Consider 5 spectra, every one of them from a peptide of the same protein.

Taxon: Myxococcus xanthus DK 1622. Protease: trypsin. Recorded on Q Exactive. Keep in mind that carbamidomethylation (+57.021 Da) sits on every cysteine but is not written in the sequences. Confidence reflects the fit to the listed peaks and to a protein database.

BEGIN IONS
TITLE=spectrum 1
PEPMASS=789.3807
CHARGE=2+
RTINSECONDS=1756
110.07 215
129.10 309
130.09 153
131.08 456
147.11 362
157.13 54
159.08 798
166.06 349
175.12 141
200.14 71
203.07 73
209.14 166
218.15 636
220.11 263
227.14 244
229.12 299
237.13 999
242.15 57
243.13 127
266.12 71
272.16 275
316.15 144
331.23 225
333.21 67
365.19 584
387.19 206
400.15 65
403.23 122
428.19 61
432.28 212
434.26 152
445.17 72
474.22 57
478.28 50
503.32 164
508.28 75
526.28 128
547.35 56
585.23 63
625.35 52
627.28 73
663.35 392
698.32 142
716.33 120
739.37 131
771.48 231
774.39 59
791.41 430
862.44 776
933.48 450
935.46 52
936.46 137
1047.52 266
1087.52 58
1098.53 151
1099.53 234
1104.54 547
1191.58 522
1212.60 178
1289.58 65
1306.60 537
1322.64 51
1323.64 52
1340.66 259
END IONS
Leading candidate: SALDSGNAAQCATIAK
Est. probability: 99%
Fragment annotation: 129.10 is y1-18; 130.09 is y1-17; 131.08 is a2; 147.11 is y1; 159.08 is b2; 200.14 is y2-18; 203.07 is DS internal; 218.15 is y2; 229.12 is LD internal; 272.16 is b3; 316.15 is LDS internal; 331.23 is y3; 387.19 is b4; 432.28 is y4; 474.22 is b5; 503.32 is y5; 663.35 is y6; 716.33 is b8; 774.39 is y7-17; 791.41 is y7; 862.44 is y8; 933.48 is y9; 1047.52 is y10; 1087.52 is y11-17; 1104.54 is y11; 1191.58 is y12; 1289.58 is y13-17; 1306.60 is y13
Another precursor seems to contribute: VHQIYSSMQVGQAK [z=2] - 237.13 is b2; 365.19 is b3; 403.23 is y4; 478.28 is b4; 935.46 is y9

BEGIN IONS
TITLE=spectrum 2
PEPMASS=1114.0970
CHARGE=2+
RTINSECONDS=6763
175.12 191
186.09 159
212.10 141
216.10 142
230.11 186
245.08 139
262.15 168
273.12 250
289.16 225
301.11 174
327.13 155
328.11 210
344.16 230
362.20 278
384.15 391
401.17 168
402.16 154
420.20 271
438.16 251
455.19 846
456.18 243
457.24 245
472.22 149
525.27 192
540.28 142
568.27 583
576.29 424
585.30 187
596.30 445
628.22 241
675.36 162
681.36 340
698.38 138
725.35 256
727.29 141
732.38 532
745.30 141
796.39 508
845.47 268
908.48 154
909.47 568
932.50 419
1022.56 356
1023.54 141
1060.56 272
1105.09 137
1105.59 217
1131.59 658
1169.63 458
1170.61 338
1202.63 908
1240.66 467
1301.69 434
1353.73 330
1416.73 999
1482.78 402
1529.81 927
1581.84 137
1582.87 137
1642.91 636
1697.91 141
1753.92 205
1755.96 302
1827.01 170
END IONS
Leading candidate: QSGQALLLDVAAQSLGVGVMGGR
Est. probability: 99%
Fragment annotation: 175.12 is y1; 186.09 is GQ internal; 216.10 is b2; 273.12 is b3; 289.16 is y3; 344.16 is SGQA internal; 384.15 is b4-17; 401.17 is b4; 420.20 is y4; 455.19 is b5-17; 472.22 is b5; 568.27 is b6-17; 576.29 is y6; 585.30 is b6; 675.36 is y7; 681.36 is b7-17; 698.38 is b7; 732.38 is y8; 845.47 is y9; 908.48 is b9-18; 909.47 is b9-17; 932.50 is y10; 1060.56 is y11; 1105.09 is precursor-18^2+; 1105.59 is precursor-17^2+; 1131.59 is y12; 1202.63 is y13; 1301.69 is y14; 1416.73 is y15; 1529.81 is y16; 1642.91 is y17; 1827.01 is y19
Another precursor seems to contribute: EDTQGDVELAFLLAEAYSQK [z=2] - 245.08 is b2; 362.20 is y3; 525.27 is y4; 596.30 is y5; 725.35 is y6; 745.30 is b7; 796.39 is y7; 1169.63 is y10; 1240.66 is y11; 1482.78 is y13; 1581.84 is y14

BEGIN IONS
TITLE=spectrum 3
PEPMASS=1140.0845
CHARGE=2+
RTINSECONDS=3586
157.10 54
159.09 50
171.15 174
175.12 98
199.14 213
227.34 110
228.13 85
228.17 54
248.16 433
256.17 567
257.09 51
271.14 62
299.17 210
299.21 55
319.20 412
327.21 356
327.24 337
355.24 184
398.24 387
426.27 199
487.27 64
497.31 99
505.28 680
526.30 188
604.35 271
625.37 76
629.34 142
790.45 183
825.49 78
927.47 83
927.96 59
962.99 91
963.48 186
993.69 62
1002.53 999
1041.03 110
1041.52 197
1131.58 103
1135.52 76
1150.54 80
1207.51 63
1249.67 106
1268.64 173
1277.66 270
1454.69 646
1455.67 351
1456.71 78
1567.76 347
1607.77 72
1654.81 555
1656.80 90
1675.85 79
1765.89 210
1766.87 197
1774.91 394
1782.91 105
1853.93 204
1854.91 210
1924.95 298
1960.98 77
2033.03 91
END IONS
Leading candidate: VVGVAAQSLGEEHPDSVVWATK
Est. probability: 99%
Fragment annotation: 157.10 is VG internal; 159.09 is immonium W; 171.15 is a2; 199.14 is b2; 228.13 is GVA internal; 228.17 is a3; 248.16 is y2; 256.17 is b3; 271.14 is AAQ internal; 299.17 is GVAA internal; 319.20 is y3; 327.21 is VGVA internal; 327.24 is a4; 355.24 is b4; 426.27 is b5; 487.27 is y4-18; 497.31 is b6; 505.28 is y4; 604.35 is y5; 625.37 is b7; 790.45 is y7; 825.49 is b9; 927.47 is y17^2+; 962.99 is y18^2+; 963.48 is y18^2+ iso1; 1002.53 is y9; 1041.03 is y20^2+; 1131.58 is precursor-17^2+; 1249.67 is a13; 1268.64 is y11; 1277.66 is b13; 1454.69 is y13; 1567.76 is y14; 1654.81 is y15; 1675.85 is b17; 1774.91 is b18; 1782.91 is y16; 1853.93 is y17; 1924.95 is y18; 1960.98 is b19

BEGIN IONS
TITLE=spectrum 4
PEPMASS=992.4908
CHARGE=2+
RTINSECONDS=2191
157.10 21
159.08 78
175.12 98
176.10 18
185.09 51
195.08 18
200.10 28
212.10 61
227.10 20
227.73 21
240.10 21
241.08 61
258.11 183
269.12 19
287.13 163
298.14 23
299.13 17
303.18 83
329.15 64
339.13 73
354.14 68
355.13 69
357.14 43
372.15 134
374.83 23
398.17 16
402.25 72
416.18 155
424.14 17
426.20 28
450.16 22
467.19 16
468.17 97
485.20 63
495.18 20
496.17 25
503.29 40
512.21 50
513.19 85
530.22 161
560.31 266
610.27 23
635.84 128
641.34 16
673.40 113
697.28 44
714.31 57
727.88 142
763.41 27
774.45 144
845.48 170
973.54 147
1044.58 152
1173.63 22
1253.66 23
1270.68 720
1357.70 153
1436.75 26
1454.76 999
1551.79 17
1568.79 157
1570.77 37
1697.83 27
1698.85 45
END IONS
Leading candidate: SAQENPSPEAQATLGTVQR
Est. probability: 99%
Fragment annotation: 157.10 is PS-28 internal; 159.08 is b2; 175.12 is y1; 185.09 is PS internal; 200.10 is AQ internal; 212.10 is NP internal; 227.10 is PE internal; 240.10 is QE-18 internal; 258.11 is QE internal; 269.12 is b3-18; 287.13 is b3; 298.14 is PEA internal; 299.13 is NPS internal; 303.18 is y2; 329.15 is AQE internal; 354.14 is QEN-18 internal; 372.15 is QEN internal; 398.17 is b4-18; 402.25 is y3; 416.18 is b4; 426.20 is PEAQ internal; 503.29 is y4; 512.21 is b5-18; 513.19 is b5-17; 530.22 is b5; 560.31 is y5; 635.84 is y12^2+; 673.40 is y6; 697.28 is b7-17; 714.31 is b7; 727.88 is y14^2+; 774.45 is y7; 845.48 is y8; 973.54 is y9; 1044.58 is y10; 1173.63 is y11; 1253.66 is y12-17; 1270.68 is y12; 1357.70 is y13; 1436.75 is y14-18; 1454.76 is y14; 1551.79 is y15-17; 1568.79 is y15; 1697.83 is y16; 1698.85 is y16 iso1

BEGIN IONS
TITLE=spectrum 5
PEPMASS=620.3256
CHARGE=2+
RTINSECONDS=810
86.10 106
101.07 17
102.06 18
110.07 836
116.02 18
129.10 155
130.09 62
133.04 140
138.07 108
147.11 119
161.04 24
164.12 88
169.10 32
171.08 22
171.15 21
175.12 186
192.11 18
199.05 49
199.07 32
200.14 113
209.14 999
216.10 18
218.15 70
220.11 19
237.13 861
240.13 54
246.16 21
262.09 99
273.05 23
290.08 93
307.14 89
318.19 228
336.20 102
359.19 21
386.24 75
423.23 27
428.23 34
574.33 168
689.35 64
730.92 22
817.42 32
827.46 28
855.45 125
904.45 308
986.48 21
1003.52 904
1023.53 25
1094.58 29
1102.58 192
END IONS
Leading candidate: HVVSQDAQSLR
Est. probability: 99%
Fragment annotation: 86.10 is immonium L/I; 101.07 is immonium Q; 110.07 is immonium H; 175.12 is y1; 209.14 is a2; 216.10 is SQ internal; 237.13 is b2; 318.19 is b3-18; 336.20 is b3; 423.23 is b4; 574.33 is y5; 689.35 is y6; 817.42 is y7; 904.45 is y8; 986.48 is y9-17; 1003.52 is y9; 1102.58 is y10

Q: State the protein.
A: DnaK family protein (MXAN_7025, Q1CWT5).

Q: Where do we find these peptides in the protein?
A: VVGVAAQSLGEEHPDSVVWATK (50-71), HVVSQDAQSLR (246-256), QSGQALLLDVAAQSLGVGVMGGR (384-406), SAQENPSPEAQATLGTVQR (554-572), SALDSGNAAQCATIAK (579-594).

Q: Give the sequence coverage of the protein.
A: 15% coverage, from 91 of 608 residues.